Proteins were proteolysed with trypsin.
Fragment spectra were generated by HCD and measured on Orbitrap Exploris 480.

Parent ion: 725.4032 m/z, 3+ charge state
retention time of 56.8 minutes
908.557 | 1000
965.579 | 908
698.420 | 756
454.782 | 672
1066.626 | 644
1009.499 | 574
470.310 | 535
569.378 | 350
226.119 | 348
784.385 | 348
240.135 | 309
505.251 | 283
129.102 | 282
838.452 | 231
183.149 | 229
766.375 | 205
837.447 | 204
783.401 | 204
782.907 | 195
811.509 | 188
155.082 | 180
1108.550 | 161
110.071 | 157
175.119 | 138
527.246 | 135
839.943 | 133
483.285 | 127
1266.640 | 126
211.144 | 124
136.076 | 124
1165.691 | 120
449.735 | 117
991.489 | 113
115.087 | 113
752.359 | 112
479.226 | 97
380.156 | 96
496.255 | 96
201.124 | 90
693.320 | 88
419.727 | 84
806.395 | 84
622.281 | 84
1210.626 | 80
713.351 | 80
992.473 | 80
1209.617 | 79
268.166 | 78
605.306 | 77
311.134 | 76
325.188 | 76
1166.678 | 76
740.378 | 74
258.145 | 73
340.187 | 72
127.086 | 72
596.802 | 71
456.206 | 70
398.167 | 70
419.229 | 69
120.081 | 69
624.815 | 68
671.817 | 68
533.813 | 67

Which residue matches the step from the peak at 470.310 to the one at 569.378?
Subtraction gives 99.068, which matches the residue mass of valine (V) (99.068).

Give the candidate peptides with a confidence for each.
EKPQTEAPQVTGPIEVPVVR (firm, 99%)

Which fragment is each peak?
908.557 [y8] | 965.579 [y9] | 698.420 [y6] | 454.782 [y8^2+] | 1066.626 [y10] | 1009.499 [b9] | 470.310 [y4] | 569.378 [y5] | 226.119 [internal PQ] | 784.385 [b7] | 240.135 [b2-H2O] | 505.251 [b9^2+] | 183.149 [internal PI-CO] | 766.375 [b7-H2O] | 811.509 [y7] | 155.082 [internal GP] | 1108.550 [b10] | 175.119 [y1] | 527.246 [internal PQTEA] | 483.285 [y9^2+] | 1266.640 [b12] | 211.144 [internal PI] | 1165.691 [y11] | 991.489 [b9-H2O] | 201.124 [internal VT] | 1210.626 [b11 M+1] | 713.351 [b6] | 992.473 [b9-NH3] | 1209.617 [b11] | 268.166 [internal GPI] | 605.306 [b11^2+] | 325.188 [internal PQV] | 258.145 [b2] | 340.187 [internal PIE] | 127.086 [internal GP-CO] | 596.802 [b11-NH3^2+] | 456.206 [internal PQTE] | 624.815 [b12-H2O^2+] | 533.813 [y10^2+]

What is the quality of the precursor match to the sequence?
The theoretical value, m/z 725.3987, yields a relative error of +6.2 ppm.

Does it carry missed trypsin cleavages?
No site was missed.

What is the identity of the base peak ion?
The peak at m/z 908.557 is the ion y8, which here means the last 8 residues (PIEVPVVR), charge 1+.